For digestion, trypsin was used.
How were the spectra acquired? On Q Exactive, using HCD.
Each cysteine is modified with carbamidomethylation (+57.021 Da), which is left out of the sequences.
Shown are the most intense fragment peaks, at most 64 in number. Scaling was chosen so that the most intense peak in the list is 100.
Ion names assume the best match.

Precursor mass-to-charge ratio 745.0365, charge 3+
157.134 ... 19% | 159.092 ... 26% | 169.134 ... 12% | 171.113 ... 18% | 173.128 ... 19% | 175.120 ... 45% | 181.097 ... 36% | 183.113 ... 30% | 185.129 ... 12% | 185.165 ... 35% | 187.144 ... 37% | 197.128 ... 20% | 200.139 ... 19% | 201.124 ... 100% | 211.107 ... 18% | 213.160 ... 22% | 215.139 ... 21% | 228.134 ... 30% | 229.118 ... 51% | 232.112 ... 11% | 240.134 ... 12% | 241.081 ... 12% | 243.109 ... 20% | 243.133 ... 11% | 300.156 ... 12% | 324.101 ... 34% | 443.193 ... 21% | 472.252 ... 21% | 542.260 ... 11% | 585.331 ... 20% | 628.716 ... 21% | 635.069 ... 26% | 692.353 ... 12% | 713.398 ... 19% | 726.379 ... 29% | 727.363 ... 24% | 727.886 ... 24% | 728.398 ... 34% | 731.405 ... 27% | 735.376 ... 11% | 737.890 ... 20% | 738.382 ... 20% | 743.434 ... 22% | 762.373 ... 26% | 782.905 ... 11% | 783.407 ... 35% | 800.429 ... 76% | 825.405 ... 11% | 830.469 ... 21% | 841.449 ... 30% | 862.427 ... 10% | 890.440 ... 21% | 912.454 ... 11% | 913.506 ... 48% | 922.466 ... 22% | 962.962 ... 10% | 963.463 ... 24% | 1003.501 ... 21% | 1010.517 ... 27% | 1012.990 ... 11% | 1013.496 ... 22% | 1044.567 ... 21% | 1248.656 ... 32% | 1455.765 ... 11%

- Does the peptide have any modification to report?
  No, none to report.

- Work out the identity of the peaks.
    472.25 y(4)
  585.33 y(5)
  713.40 y(6)
  800.43 y(7)
  913.51 y(8)
  727.89 y(13) 2+
  841.45 y(15) 2+
  229.12 b(2)
  783.41 y(7)-NH3
  782.91 y(14)-H2O 2+
  912.45 y(16)-H2O 2+
  211.11 b(2)-H2O
  201.12 a(2)

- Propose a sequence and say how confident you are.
  EVYCVQANENLLSQLSTHK (confidence 0.99)

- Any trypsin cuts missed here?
  Missed sites: 0.